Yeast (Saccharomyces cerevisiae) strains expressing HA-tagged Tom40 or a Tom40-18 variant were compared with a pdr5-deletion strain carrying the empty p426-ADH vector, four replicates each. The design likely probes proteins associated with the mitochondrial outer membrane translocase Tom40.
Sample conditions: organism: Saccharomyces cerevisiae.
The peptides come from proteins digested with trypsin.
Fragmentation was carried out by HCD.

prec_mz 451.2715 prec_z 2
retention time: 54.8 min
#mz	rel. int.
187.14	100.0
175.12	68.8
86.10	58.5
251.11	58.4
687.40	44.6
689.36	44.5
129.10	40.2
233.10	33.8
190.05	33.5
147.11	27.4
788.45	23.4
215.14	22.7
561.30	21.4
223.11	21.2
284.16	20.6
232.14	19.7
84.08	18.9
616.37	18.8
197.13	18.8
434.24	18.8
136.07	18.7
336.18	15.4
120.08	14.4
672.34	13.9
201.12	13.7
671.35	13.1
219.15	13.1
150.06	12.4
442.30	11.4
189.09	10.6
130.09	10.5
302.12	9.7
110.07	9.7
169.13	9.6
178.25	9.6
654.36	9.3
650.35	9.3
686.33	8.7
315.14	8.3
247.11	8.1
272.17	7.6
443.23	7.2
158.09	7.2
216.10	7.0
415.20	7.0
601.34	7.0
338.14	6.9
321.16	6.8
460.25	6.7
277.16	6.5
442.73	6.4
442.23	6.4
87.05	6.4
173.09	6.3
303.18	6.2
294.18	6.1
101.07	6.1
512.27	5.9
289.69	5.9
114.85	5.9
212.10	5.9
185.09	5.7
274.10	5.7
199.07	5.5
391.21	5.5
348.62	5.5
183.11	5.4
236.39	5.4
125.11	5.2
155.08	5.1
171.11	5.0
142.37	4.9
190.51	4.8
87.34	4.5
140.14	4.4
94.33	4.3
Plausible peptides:
* LTASSPVVK: 0.99
PTMs: none
Chemical formula: C40H72N10O13
Theoretical neutral mass: 900.5280 Da
Mass error: +0.5 ppm
Explained intensity: 36%
Precursor neutral mass: 900.528 Da
Order not shown by the fragments: P6-V8
Fragment annotation: immonium K-NH3 = 84.08, immonium L/I = 86.10, y1-H2O = 129.10, y1-NH3 = 130.09, y1 = 147.11, a2 = 187.14, b2-H2O = 197.13, b2 = 215.14, internal-SPV = 284.16, b5-H2O = 442.23, y4 = 442.30, y6 = 616.37, y7 = 687.40, y8 = 788.45